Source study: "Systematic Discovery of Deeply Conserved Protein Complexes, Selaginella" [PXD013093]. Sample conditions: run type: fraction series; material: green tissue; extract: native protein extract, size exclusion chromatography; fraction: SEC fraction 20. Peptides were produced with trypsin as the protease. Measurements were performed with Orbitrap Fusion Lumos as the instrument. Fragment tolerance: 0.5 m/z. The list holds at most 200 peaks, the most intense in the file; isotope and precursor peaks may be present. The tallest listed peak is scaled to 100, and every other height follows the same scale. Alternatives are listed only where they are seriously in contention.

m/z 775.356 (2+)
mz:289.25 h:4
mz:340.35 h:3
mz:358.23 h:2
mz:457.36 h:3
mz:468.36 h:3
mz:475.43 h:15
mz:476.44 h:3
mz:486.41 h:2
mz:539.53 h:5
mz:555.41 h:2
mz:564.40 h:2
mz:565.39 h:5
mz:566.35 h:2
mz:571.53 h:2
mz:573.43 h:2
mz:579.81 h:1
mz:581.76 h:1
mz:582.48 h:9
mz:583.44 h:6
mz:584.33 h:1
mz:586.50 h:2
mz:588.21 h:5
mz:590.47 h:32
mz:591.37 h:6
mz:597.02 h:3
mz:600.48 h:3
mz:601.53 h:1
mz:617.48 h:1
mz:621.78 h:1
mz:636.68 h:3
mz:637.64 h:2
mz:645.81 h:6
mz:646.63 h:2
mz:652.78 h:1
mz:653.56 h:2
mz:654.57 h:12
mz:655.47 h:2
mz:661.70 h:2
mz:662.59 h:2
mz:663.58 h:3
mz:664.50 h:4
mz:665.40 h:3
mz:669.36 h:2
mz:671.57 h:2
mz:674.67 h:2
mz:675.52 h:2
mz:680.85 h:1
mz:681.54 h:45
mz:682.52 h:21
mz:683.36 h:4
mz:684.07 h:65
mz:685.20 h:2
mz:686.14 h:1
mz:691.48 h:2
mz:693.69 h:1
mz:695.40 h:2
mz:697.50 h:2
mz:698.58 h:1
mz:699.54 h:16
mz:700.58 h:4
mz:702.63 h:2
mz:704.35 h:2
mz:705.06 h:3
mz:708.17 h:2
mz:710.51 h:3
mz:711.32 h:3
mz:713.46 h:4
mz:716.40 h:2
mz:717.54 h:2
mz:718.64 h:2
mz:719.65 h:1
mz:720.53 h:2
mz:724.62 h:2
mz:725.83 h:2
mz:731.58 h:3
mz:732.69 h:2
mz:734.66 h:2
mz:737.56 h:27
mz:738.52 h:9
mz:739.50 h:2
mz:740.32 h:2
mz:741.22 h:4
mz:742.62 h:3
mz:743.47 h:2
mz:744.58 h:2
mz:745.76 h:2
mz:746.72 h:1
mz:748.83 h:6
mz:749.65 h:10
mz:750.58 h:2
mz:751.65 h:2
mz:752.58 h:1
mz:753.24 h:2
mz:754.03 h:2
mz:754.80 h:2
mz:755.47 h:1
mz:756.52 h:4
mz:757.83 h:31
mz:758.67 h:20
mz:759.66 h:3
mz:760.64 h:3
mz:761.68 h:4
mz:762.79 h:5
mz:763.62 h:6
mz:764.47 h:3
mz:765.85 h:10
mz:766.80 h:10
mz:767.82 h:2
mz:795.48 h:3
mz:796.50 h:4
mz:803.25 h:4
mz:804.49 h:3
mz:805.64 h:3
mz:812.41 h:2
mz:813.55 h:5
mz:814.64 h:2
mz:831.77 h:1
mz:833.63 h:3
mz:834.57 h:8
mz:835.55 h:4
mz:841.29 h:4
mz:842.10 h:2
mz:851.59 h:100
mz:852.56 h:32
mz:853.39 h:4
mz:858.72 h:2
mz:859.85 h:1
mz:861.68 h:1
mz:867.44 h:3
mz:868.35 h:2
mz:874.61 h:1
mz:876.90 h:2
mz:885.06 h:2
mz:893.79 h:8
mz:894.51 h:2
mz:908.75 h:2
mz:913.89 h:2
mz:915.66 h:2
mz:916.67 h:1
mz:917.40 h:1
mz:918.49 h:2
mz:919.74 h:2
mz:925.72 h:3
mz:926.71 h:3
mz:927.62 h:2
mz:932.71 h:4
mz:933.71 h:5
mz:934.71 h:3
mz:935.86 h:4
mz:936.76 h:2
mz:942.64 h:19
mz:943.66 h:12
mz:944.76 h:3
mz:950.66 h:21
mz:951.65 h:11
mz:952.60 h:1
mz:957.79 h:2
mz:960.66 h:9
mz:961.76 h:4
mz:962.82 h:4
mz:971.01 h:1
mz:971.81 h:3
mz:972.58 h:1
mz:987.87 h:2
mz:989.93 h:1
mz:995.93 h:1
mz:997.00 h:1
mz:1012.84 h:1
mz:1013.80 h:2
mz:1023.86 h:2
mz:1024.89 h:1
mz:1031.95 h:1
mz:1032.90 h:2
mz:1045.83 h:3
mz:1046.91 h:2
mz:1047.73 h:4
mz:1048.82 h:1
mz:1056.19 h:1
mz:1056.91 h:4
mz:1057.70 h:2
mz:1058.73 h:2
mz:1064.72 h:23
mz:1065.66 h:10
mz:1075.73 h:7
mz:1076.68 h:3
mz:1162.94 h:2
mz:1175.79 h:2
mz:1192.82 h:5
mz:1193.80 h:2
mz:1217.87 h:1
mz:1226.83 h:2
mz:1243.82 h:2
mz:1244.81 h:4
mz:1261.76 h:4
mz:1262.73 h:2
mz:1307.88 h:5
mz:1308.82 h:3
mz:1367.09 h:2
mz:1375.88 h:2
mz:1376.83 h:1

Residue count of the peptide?
Its length is 12 residues.

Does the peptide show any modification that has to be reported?
None to report.

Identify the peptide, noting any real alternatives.
ELDQNVNFDWNR
Match confidence: 99%
Runners-up: n/a

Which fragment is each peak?
289.25 = y2, 340.35 = b3-18, 468.36 = b4-18, 475.43 = y3, 476.44 = y3+i, 486.41 = b4, 582.48 = b5-18, 590.47 = y4, 591.37 = y4+i, 600.48 = b5, 601.53 = b5+i, 654.57 = y10^2, 681.54 = b6-18, 699.54 = b6, 700.58 = b6+i, 737.56 = y5, 738.52 = y5+i, 766.80 = prec-18^2, 796.50 = b7-17, 813.55 = b7, 814.64 = b7+i, 833.63 = y6-18, 834.57 = y6-17, 835.55 = y6-17+i, 851.59 = y6, 852.56 = y6+i, 942.64 = b8-18, 943.66 = b8-18+i, 950.66 = y7, 951.65 = y7+i, 960.66 = b8, 961.76 = b8+i, 1064.72 = y8, 1065.66 = y8+i, 1075.73 = b9, 1076.68 = b9+i, 1192.82 = y9, 1193.80 = y9+i, 1243.82 = b10-18, 1261.76 = b10, 1262.73 = b10+i

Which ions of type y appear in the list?
y2, y3, y4, y5, y6, y7, y8, y9 and y10.